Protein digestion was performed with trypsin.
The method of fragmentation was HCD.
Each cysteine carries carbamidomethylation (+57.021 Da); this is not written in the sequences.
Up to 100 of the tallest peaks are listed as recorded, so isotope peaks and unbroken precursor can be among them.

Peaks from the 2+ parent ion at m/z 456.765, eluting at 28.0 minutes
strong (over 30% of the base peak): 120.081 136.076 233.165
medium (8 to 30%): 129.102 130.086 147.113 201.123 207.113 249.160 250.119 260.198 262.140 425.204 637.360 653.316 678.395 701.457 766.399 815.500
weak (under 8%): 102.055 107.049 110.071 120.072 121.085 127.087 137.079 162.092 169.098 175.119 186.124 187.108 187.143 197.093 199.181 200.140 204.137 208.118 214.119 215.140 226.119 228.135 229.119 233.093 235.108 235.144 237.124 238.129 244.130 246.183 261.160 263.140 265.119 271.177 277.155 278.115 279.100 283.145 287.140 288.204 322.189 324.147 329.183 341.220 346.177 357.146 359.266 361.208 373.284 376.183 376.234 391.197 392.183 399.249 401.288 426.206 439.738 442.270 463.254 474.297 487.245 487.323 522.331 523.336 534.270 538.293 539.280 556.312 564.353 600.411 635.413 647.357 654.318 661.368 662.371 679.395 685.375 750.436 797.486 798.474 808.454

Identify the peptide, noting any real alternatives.
NYIYVLK
ID confidence: high, 99%

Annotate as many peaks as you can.
- y_1-H2O+, 129.102
- y_1-NH3+, 130.086
- imm. Y, 136.076
- imm. Y iso1, 137.079
- y_1+, 147.113
- a_2+, 250.119
- y_2+, 260.198
- b_2+, 278.115
- y_3+, 359.266
- b_3+, 391.197
- y_4+, 522.331
- y_4+ iso1, 523.336
- y_5+, 635.413
- y_6+, 798.474